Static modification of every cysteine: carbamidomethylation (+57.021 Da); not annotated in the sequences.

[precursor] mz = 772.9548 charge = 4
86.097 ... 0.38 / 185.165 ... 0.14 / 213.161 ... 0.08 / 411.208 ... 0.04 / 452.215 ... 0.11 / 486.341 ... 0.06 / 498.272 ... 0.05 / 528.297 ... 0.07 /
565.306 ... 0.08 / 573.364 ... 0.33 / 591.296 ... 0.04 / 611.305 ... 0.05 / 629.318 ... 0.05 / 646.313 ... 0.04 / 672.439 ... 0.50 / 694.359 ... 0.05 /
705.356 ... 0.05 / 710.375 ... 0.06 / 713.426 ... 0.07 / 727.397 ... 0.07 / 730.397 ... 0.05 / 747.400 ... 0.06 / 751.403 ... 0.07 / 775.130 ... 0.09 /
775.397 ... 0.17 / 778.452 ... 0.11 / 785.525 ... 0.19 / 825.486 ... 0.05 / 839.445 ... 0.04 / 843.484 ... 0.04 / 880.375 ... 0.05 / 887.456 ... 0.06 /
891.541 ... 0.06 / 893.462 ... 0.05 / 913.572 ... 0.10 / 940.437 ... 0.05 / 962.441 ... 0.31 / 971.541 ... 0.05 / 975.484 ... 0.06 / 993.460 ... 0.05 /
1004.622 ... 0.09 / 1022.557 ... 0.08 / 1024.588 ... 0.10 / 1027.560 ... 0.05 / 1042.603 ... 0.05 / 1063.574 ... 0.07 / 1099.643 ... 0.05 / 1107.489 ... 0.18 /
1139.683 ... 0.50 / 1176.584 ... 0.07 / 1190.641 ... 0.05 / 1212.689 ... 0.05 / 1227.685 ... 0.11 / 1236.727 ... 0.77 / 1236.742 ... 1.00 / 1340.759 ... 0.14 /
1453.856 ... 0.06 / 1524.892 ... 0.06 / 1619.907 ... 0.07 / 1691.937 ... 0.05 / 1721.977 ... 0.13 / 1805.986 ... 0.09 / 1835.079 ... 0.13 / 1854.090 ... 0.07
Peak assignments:
- 1236.727: y11+
- 1139.683: y10+
- 672.439: y6+
- 86.097: immonium L/I
- 573.364: y5+
- 785.525: y7+
- 1340.759: b12+
- 185.165: a2+
- 1721.977: b16-H2O+
- 1835.079: b17-H2O+
- 1227.685: b11+
- 452.215: internal-PPEQ
- 913.572: y8+
- 213.161: b2+
- 528.297: b5+
- 1453.856: b13+
- 1524.892: b14+
- 486.341: y4+
- 730.397: b7+
- 825.486: b8-H2O+
- 1099.643: b10+
- 843.484: b8+
Rank 1: LVTDVTTLKQQLLAQSLPPEQLVSIVVR (confidence 99%)
Modified residues: none
Formula: C139H242N36O42
Calculated monoisotopic mass: 3087.7907 Da
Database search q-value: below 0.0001
Precursor neutral mass: 3087.790 Da
Order not fixed by the main ion series: L1-V2, T3-V5, K9-Q10, Q15-L17, P19-E20, I25-R28

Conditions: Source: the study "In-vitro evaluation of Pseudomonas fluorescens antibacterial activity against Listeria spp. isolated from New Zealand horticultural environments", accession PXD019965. Source species: Pseudomonas fluorescens. Sample details: material: cells; medium: BHI broth; time: 24 h growth; extract: whole-cell lysate, tryptic digest. Protease for the digest: trypsin. The peptides were measured on TripleTOF 6600.